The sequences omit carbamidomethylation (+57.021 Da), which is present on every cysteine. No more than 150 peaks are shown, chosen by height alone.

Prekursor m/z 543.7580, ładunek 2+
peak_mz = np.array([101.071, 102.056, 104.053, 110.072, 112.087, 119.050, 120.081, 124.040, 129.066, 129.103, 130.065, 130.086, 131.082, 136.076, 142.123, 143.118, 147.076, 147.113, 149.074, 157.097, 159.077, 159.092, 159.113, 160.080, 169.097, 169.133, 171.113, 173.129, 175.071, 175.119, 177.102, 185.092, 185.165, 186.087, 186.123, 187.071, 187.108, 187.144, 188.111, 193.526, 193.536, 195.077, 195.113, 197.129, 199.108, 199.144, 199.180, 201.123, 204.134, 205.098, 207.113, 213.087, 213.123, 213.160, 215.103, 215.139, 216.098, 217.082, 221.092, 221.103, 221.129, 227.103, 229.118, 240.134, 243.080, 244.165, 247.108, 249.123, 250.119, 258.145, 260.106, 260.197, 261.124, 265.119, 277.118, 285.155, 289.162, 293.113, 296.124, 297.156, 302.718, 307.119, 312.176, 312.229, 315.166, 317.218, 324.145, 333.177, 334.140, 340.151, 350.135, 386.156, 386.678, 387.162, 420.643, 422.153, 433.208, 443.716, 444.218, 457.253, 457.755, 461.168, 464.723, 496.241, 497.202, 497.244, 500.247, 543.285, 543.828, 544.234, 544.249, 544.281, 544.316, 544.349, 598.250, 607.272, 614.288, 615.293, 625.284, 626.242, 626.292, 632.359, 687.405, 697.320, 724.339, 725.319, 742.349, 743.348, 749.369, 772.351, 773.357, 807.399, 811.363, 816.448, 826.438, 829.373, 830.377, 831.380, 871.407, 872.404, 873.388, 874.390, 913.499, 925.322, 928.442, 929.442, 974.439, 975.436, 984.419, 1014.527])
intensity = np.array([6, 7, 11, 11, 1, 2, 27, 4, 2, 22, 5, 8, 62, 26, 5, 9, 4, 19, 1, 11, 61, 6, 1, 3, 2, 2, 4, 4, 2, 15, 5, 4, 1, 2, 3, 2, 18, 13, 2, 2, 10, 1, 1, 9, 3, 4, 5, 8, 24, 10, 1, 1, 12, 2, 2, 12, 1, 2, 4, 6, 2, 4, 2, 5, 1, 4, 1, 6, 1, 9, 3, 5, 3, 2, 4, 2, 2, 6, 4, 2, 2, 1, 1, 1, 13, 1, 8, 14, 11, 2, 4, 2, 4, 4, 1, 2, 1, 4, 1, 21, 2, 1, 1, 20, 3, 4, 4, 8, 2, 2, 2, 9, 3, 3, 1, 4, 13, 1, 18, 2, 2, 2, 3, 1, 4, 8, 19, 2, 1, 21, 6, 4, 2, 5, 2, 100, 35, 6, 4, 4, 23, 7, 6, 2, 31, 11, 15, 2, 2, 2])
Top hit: SAVGFEYQ(+0.98)GK
Confidence: 99%
Modifications: deamidation on Q8
Precursor error: -1.4 ppm
Share of listed intensity explained: 60%
Source protein: Src substrate cortactin (CTTN, Q14247)
Species: Homo sapiens
Measured neutral mass: 1085.501 Da
What each peak is: 102.06: Imm-E, 120.08: Imm-F, 129.10: y1-H2O, 130.09: y1-NH3, 131.08: a2, 136.08: Imm-Y, 143.12: int. AV-CO, 147.11: y1, 157.10: int. VG, 159.08: b2, 160.08: b2+i, 171.11: int. AV, 177.10: int. GF-CO, 186.12: y2-H2O, 187.07: int. Q(+0.98)G, 187.11: y2-NH3, 188.11: y2-NH3+i, 204.13: y2, 205.10: int. GF, 240.13: b3-H2O, 249.12: int. FE-CO, 258.15: b3, 265.12: int. EY-CO, 277.12: int. FE, 293.11: int. EY, 297.16: b4-H2O, 315.17: b4, 333.18: y3, 334.14: int. GFE, 350.14: int. YQ(+0.98)G, 386.68: y6^2, 422.15: int. EYQ(+0.98), 433.21: int. VGFE, 464.72: y8^2, 496.24: y4, 497.20: int. GFEY, 497.24: y4+i, 500.25: y9^2, 607.27: y5-H2O, 625.28: y5, 626.29: y5+i, 772.35: y6, 773.36: y6+i, 811.36: y7-H2O, 829.37: y7, 830.38: y7+i, 831.38: y7+2i, 928.44: y8, 929.44: y8+i

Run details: The biological material was derived from Homo sapiens. Recorded for this sample: material: saliva; clinical group: healthy; fraction: 3. Fragmentation was carried out by HCD.